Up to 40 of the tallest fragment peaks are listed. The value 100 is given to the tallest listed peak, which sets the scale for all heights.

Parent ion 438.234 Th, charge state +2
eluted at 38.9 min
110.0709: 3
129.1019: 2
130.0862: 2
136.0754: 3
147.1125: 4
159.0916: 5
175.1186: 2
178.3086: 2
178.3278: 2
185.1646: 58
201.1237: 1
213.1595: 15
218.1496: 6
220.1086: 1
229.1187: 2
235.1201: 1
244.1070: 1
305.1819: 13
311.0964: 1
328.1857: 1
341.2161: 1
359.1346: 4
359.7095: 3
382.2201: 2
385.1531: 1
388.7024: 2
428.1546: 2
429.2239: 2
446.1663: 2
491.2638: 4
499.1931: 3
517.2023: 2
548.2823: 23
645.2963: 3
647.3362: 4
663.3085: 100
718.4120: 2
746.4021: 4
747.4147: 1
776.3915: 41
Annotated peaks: 129.1019 y(1)-H2O, 130.0862 y(1)-NH3, 147.1125 y(1), 159.0916 immonium W, 185.1646 a(2), 201.1237 y(2)-NH3, 213.1595 b(2), 218.1496 y(2), 229.1187 int LD, 244.1070 int GW, 305.1819 y(3), 328.1857 b(3), 359.1346 int DGW, 388.7024 y(7)++, 446.1663 int DGWS, 491.2638 y(4), 548.2823 y(5), 645.2963 y(6)-H2O, 663.3085 y(6), 776.3915 y(7)
Top hit: VLDGWSAK
Confidence: secure, 99%
Formula: C40H62N10O12; Intensity explained: 87%; Bonds covered: 7 of 7; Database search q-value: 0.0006; Observed mass: 874.453 Da

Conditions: Species listed for the study: Yarrowia lipolytica and Rhodotorula toruloides. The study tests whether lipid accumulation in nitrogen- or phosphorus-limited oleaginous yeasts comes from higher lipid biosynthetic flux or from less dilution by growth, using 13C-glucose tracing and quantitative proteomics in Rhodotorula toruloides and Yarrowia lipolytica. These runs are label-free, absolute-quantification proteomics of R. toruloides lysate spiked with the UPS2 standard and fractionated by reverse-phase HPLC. Recorded for this sample: strain: IFO0880; material: cells; method: label-free data-dependent acquisition, Orbitrap Fusion Lumos. The enzyme used for digestion was trypsin. Fragmentation method: HCD.